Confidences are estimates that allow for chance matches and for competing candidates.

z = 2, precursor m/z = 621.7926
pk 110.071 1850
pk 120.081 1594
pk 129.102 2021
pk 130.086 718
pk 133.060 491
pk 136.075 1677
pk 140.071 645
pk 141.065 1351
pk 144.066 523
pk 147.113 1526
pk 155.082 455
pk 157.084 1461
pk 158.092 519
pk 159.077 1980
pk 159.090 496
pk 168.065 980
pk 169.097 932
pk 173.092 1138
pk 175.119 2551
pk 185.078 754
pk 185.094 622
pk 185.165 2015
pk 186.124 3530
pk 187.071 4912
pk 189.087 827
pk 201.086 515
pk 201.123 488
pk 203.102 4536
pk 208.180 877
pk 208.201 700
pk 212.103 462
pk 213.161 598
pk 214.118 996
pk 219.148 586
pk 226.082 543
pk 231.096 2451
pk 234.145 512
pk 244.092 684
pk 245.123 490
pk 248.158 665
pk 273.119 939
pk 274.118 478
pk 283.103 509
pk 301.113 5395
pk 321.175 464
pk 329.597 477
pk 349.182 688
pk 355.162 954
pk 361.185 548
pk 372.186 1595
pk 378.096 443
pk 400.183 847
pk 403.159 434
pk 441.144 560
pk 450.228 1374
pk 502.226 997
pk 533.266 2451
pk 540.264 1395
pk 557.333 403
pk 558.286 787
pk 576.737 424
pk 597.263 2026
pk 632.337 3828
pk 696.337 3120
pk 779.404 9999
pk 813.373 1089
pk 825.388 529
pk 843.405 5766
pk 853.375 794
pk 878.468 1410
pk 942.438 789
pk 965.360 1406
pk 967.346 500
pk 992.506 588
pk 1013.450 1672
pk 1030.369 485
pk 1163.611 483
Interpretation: GENVFVM(ox)TSSR
Match probability: 99%
Mods: oxidation on M7; Molecular formula: C51H83N15O19S; Calculated monoisotopic mass: 1241.5710 Da; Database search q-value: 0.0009; Precursor neutral mass: 1241.571 Da; Order not shown by the fragments: G1-E2
Fragment ions:
175.119 → y1
349.182 → y3
450.228 → y4
597.263 → y5
696.337 → y6
843.405 → y7
187.071 → b2
301.113 → b3
400.183 → b4
158.092 → y1-17
245.123 → y2-17
533.266 → y5-64
632.337 → y6-64
779.404 → y7-64
825.388 → y7-18
878.468 → y8-64
283.103 → b3-18
159.077 → a2
273.119 → a3
372.186 → a4
361.185 → int(NVF)
120.081 → immonium F

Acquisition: The sample was digested using trypsin. The mass spectrometer used was Q Exactive, with HCD as the fragmentation method.